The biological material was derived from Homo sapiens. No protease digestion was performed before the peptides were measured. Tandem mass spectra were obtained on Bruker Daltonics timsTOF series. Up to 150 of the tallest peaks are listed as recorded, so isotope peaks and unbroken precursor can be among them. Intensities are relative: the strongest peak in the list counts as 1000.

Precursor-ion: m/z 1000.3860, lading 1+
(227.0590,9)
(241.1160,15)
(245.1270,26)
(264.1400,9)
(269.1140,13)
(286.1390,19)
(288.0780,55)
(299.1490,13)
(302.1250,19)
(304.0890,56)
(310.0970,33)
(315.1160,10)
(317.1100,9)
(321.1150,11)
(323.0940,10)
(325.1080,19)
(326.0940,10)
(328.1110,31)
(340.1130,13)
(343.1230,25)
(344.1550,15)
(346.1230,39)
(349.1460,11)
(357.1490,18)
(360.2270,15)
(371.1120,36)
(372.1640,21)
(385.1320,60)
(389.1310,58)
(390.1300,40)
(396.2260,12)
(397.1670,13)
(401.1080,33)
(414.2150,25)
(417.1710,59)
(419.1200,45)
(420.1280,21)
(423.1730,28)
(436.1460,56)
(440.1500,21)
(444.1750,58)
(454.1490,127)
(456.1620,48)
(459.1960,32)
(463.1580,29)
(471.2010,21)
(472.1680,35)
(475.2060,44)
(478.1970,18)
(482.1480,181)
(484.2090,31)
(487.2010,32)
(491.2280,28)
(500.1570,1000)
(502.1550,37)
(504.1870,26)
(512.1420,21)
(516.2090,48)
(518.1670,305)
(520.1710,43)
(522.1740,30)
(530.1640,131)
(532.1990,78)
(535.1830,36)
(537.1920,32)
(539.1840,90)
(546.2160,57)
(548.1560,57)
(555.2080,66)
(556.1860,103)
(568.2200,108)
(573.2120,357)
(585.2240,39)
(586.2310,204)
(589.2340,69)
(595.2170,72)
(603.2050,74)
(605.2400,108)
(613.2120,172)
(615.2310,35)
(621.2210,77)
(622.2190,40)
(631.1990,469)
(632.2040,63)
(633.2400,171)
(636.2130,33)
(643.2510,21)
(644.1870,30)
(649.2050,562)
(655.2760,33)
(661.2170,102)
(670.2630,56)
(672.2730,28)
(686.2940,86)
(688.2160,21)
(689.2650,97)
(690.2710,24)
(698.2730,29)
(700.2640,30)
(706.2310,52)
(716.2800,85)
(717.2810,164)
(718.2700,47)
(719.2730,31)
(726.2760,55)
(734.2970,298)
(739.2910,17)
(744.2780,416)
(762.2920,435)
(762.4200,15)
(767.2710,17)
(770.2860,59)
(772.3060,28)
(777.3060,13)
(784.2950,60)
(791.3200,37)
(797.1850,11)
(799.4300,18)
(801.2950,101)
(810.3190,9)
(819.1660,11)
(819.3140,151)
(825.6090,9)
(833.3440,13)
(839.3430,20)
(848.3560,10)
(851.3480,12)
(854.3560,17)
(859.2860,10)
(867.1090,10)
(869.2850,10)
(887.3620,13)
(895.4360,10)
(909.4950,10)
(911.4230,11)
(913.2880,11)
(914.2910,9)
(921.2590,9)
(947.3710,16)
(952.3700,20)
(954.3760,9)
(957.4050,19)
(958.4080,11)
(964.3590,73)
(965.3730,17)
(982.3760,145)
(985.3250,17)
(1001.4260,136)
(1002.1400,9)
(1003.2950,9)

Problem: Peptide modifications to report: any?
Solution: Nope.

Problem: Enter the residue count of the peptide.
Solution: 9 residues.

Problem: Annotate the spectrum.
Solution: 245.13: internal ML, 288.08: internal DGD, 304.09: internal GDM, 346.12: b3, 385.13: b4-H2O, 389.13: internal TDGD, 417.17: internal GDML, 419.12: internal DGDM, 420.13: internal DGDM 13C, 500.16: b5-H2O, 518.17: b5, 621.22: a6, 622.22: a6 13C, 631.20: b6-H2O, 632.20: b6-H2O 13C, 649.21: b6, 655.28: y6, 734.30: a7, 744.28: b7-H2O, 762.29: b7, 770.29: y7, 791.32: a8, 801.30: b8-H2O, 819.31: b8, 982.38: precursor-H2O

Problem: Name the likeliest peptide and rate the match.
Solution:
1. ETDGDMLGY [0.99]

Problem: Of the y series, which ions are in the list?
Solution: y6 and y7.